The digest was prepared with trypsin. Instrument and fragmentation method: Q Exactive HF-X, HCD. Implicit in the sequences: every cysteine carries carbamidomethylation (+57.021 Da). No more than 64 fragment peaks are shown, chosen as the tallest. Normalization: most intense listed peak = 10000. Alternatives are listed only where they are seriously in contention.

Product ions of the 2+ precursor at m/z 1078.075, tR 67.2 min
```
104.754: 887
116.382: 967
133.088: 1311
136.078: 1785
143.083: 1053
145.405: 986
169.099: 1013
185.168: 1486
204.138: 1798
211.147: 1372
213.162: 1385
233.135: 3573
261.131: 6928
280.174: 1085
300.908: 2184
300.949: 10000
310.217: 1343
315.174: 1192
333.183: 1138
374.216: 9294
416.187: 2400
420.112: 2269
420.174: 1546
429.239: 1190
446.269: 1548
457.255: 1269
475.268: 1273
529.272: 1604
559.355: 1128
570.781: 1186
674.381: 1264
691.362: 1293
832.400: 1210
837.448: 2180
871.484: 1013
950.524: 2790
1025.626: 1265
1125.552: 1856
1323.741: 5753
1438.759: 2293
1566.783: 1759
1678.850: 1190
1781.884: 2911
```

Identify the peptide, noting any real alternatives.
  M(ox)LITNGADPYILYDLLEGK (secure)

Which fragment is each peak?
- imm(Y), 136.078
- y2, 204.138
- a2, 233.135
- b2, 261.131
- b3-CH4SO, 310.217
- y3-H2O, 315.174
- y3, 333.183
- b3, 374.216
- y4-NH3, 429.239
- y4, 446.269
- b4-H2O, 457.255
- b4, 475.268
- y5, 559.355
- y6, 674.381
- b8, 832.400
- y7, 837.448
- y8, 950.524
- y11, 1323.741
- y12, 1438.759